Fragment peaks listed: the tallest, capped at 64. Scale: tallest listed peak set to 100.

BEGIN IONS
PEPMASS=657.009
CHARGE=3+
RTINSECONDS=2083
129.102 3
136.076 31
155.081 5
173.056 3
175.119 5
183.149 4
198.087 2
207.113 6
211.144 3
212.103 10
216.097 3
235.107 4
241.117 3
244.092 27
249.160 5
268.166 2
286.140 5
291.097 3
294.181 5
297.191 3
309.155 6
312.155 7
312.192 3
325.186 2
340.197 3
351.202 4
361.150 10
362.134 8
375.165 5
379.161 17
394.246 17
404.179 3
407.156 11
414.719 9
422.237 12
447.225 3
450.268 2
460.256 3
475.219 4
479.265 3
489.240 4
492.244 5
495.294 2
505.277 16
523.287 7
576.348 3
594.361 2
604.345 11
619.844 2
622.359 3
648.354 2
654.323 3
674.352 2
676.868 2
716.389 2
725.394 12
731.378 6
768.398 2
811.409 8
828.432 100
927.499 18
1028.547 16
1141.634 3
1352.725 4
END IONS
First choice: GDAYIPGGPLTVPGGKGQER
Match confidence: almost certain
Mods: none
Fragment annotation: 136.076 = Imm-Y, 155.081 = internal-PG, 173.056 = b2, 175.119 = y1, 183.149 = internal-IP-CO, 207.113 = internal-AY-CO, 211.144 = internal-IP, 212.103 = internal-PGG, 216.097 = a3, 235.107 = internal-AY, 244.092 = b3, 268.166 = internal-IPG, 294.181 = internal-PLT-H2O, 309.155 = internal-PGGP, 312.192 = internal-PLT, 325.186 = internal-IPGG, 340.197 = internal-PGGK, 379.161 = a4, 407.156 = b4, 414.719 = y8²⁺, 422.237 = internal-PGGPL, 489.240 = y4, 523.287 = internal-PGGPLT, 619.844 = y12²⁺, 648.354 = y13²⁺, 674.352 = y6, 676.868 = y14²⁺, 716.389 = y15-H2O²⁺, 725.394 = y15²⁺, 731.378 = y7, 811.409 = y8-NH3, 828.432 = y8, 927.499 = y9, 1028.547 = y10, 1141.634 = y11, 1352.725 = y14

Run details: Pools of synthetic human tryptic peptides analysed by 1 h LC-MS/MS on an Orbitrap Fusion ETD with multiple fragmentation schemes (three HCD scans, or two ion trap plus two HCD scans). Recorded for this sample: run type: standard. Fragment ions were generated by HCD. Origin: chemical peptide synthesis.